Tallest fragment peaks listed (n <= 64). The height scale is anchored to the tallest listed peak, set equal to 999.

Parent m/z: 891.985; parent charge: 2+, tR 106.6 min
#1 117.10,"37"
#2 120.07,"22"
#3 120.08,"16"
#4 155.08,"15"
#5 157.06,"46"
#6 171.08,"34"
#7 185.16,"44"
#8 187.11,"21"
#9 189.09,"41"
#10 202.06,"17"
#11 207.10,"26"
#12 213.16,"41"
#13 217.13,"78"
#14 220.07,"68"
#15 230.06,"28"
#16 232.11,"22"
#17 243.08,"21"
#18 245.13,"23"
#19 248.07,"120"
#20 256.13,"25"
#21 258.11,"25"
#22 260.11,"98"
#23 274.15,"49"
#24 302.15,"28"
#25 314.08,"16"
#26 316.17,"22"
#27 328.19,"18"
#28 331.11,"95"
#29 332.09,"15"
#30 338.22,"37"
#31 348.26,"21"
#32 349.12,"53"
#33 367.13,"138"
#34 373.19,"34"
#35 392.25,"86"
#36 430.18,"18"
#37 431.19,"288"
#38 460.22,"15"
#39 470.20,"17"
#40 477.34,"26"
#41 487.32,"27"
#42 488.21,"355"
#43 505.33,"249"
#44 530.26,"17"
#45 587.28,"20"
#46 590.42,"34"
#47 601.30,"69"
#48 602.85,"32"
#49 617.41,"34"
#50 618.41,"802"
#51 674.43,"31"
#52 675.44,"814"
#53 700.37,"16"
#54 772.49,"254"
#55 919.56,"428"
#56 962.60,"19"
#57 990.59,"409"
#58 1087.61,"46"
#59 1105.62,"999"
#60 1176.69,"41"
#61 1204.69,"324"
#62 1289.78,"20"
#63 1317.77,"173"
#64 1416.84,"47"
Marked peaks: 120.07 (y1) | 207.10 (y2) | 367.13 (y3) | 392.25 (b1) | 505.33 (b2) | 618.41 (b3) | 675.44 (b4) | 772.49 (b5) | 919.56 (b6) | 990.59 (b7) | 1105.62 (b8) | 1204.69 (b9) | 1317.77 (b10) | 1416.84 (b11) | 189.09 (y2-H2O) | 349.12 (y3-H2O) | 487.32 (b2-H2O) | 1087.61 (b8-H2O) | 477.34 (a2) | 590.42 (a3) | 962.60 (a7) | 1176.69 (a9) | 1289.78 (a10) | 155.08 (internal-GP) | 185.16 (internal-VL-CO) | 213.16 (internal-VL) | 217.13 (internal-PF-CO) | 220.07 (internal-C[+57.0215]S-CO) | 230.06 (internal-C[+57.0215]S-H2O) | 232.11 (internal-VC[+57.0215]-CO) | 245.13 (internal-PF) | 248.07 (internal-C[+57.0215]S) | 260.11 (internal-VC[+57.0215]) | 302.15 (internal-GPF) | 316.17 (internal-PFA) | 328.19 (internal-DVL) | 373.19 (internal-LVC[+57.0215]) | 431.19 (internal-PFAD) | 460.22 (internal-LVC[+57.0215]S) | 530.26 (internal-PFADV) | 120.08 (imm F)
Peptide call: [+304.2071]-SLLGPFADVLVC[+57.0215]ST, probability 99%
PTMs: a TMTpro tag on the N-terminus and carbamidomethylation on C12
Molecular formula: C74[13C]7H132N16[15N]2O24S
Calculated monoisotopic mass: 1781.9558 Da
Backbone bonds with an ion: 13 of 13
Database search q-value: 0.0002
From protein: Protein O-linked-mannose beta-1,4-N-acetylglucosaminyltransferase 2 (Pomgnt2, Q5NDF0)
Residues: 567-580
Observed mass: 1781.955 Da

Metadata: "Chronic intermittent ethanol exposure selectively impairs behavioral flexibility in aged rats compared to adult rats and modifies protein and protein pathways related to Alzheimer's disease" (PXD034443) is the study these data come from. Material from Rattus norvegicus was analysed. The sample: material: hippocampus; time: aged (70 weeks old at start); tmt mix: ethanol gavage and water gavage rats; fraction: 16. Proteolysis was carried out with trypsin. Spectrometer: Q Exactive HF.